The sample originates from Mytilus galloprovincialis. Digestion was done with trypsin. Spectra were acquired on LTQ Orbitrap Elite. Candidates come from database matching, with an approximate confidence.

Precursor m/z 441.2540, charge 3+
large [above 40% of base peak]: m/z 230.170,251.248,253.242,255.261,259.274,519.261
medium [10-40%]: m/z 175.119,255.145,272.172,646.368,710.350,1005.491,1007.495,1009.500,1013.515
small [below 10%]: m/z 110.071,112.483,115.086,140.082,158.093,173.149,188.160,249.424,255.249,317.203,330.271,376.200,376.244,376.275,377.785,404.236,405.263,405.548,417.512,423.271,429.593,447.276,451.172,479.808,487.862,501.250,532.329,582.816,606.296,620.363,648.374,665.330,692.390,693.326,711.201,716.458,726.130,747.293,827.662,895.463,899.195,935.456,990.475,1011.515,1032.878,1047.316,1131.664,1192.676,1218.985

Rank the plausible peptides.
[TMT6plex]-SSDSSK[TMT6plex]PR [high]

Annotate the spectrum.
158.093 is y1-NH3, 175.119 is y1, 230.170 is whole tag, 255.145 is y2-NH3, 272.172 is y2, 317.203 is b1, 404.236 is b2, 501.250 is b3-H2O, 519.261 is b3, 606.296 is b4, 665.330 is a5, 693.326 is b5, 716.458 is y4

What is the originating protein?
Major vault protein (MGAL_10B062589, A0A8B6C847), residues 446 to 453.

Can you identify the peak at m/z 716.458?
m/z: 716.458 | Ion: y4 | Description: the last 4 residues (SKPR), charge 1+

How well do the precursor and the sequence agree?
The mass error is -0.1 ppm, as the calculated m/z is 441.2541.